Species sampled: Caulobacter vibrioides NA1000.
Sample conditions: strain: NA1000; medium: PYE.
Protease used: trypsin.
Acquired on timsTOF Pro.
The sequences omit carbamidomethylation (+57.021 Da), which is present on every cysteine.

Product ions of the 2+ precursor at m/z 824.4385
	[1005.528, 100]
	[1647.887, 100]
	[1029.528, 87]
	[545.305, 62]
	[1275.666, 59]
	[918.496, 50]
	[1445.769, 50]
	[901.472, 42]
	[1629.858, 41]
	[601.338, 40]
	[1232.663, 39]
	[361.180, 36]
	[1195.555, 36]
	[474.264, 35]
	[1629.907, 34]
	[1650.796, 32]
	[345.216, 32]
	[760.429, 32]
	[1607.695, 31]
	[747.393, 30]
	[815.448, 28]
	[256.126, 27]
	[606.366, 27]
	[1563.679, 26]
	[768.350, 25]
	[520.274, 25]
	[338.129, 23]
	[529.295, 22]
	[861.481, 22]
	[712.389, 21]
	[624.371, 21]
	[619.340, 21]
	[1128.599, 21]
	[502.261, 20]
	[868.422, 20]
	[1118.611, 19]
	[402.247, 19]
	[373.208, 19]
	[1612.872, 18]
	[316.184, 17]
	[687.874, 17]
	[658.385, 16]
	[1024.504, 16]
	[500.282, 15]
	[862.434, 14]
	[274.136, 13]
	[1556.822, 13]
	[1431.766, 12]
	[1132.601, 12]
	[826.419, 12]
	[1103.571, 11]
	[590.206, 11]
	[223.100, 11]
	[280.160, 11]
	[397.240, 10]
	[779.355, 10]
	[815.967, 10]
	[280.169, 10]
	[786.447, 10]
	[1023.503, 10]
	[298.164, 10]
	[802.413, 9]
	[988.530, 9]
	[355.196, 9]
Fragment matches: 361.180: y3+ +GER, 474.264: y4+ +I, 545.305: y5+ +A, 658.385: y6+ +I, 786.447: y7+ +Q, 901.472: y8+ +D, 1029.528: y9+ +Q, 1128.599: y10+ +V, 1275.666: y11+ +F, 687.874: y12++ +V, 1445.769: y13+ +A, 274.136: b3+ +TTA, 373.208: b4+ +V, 520.274: b5+ +F, 619.340: b6+ +V, 747.393: b7+ +Q, 862.434: b8+ +D, 1103.571: b10+ +QI, 256.126: b3-H2O+, 355.196: b4-H2O+, 502.261: b5-H2O+, 601.338: b6-H2O+
Call: TTAVFVQDQIAIGER
Confidence: 0.99
PTMs: none
Formula: C72H118N20O24
Monoisotopic mass: 1646.8628 Da
Precursor error: -0.2 ppm
Matched intensity: 39%
Backbone bonds with an ion: 11 of 14
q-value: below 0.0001
Residues the ladder does not order: G13-R15
Probable second peptide in the scan: SYSLGDGVVSYDDLR (2+, m/z 823.39): 768.350: y6+, 779.355: b8+, 1023.503: y9+, 1195.555: y11+